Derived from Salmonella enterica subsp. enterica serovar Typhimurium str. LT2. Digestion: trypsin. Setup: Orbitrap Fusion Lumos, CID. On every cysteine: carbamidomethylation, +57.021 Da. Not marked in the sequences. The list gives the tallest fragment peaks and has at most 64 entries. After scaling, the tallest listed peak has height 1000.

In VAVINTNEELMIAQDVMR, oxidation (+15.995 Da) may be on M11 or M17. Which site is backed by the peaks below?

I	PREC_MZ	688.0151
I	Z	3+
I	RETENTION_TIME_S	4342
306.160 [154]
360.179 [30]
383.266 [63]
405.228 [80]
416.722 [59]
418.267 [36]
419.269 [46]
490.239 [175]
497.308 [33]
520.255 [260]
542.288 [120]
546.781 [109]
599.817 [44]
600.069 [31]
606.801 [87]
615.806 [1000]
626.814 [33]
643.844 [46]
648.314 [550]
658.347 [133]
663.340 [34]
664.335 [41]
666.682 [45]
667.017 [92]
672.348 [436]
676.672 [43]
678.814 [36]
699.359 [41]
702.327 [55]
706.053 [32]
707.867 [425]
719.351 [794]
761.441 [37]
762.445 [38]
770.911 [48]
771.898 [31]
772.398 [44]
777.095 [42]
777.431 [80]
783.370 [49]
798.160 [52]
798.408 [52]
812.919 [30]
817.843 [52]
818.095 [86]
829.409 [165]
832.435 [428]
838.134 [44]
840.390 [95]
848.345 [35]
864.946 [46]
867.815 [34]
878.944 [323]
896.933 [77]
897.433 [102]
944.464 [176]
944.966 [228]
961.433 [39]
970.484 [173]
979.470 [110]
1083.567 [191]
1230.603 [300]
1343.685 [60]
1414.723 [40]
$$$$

Assigned site M11: VAVINTNEELM(ox)IAQDVMR. Judged by y5 at 648.314, y6 at 719.351 and y7 at 832.435, the fit is to M11 and not to M17.

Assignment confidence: 99%
Fragment annotation:
306.160  y2
360.179  y6 2+
383.266  b4
405.228  y3
416.722  y7 2+
490.239  y8 2+
497.308  b5
520.255  y4
546.781  y9 2+
648.314  y5
666.682  precursor-CH4SO 3+
667.017  precursor-CH4SO 3+ 13C
702.327  y6-NH3
719.351  y6
783.370  y13 2+
832.435  y7
840.390  y14 2+
896.933  y15 2+
897.433  y15 2+ 13C
970.484  b9
979.470  y8
1083.567  b10
1230.603  b11
1343.685  b12
1414.723  b13